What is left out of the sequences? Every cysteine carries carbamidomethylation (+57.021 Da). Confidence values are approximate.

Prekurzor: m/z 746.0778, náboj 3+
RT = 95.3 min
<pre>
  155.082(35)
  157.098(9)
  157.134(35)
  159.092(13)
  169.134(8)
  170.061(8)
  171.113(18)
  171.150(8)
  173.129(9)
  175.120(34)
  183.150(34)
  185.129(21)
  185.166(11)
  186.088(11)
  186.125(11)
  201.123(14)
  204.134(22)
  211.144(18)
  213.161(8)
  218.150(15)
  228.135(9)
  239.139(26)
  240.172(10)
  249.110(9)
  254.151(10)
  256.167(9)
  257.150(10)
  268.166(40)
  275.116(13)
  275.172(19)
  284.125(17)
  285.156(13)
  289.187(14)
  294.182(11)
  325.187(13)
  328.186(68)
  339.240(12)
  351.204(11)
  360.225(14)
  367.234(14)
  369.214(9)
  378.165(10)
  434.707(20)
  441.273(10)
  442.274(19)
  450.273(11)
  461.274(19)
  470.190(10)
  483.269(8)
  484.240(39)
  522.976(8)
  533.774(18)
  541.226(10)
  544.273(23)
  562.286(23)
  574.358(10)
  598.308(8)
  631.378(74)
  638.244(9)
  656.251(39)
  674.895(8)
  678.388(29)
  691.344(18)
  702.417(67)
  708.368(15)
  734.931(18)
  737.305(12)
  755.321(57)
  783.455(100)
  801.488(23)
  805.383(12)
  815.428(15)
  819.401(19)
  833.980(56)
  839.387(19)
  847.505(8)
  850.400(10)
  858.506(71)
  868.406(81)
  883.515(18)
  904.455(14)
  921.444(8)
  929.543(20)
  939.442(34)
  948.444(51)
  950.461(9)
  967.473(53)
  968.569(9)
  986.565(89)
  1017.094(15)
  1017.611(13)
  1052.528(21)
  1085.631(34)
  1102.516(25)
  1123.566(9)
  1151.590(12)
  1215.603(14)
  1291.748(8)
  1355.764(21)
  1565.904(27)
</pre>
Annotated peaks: y_2 +AK 218.150, y_3 +A 289.187, y_4 +A 360.225, y_5 +T 461.274, y_6 +L 574.358, y_7 +G 631.378, y_8 +A 702.417, y_9 +V 801.488, y_10 +G 858.506, y_11 +A 929.543, y_12 +G 986.565, y_13 +V 1085.631, b_2 +AL 185.129, b_10 939.442, b_11 +I 1052.528, b_12 +V 1151.590, y_2-NH3 201.123, y_18-NH3 1565.904, y_18-NH3++ 783.455, a_2 157.134, internal-GAG 186.088, internal-VGA 228.135, internal-VVG 256.167, internal-PAD 284.125, internal-VGAG 285.156, internal-DVI 328.186, internal-PADGE 470.190, internal-PADGEA 541.226
Proposed sequence: ALPADGEADVIVVGAGVAGLTAAAK
Probability correct: 99%
Precursor mass error: +0.2 ppm; Share of listed intensity explained: 39%; Bond coverage: 15 of 24; Order not shown by the fragments: A1-L2, P3-V10, A24-K25

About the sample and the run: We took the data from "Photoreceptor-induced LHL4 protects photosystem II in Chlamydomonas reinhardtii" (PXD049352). The sample is from Chlamydomonas reinhardtii. Peptides were produced with trypsin as the protease. Measured on Orbitrap Exploris 480.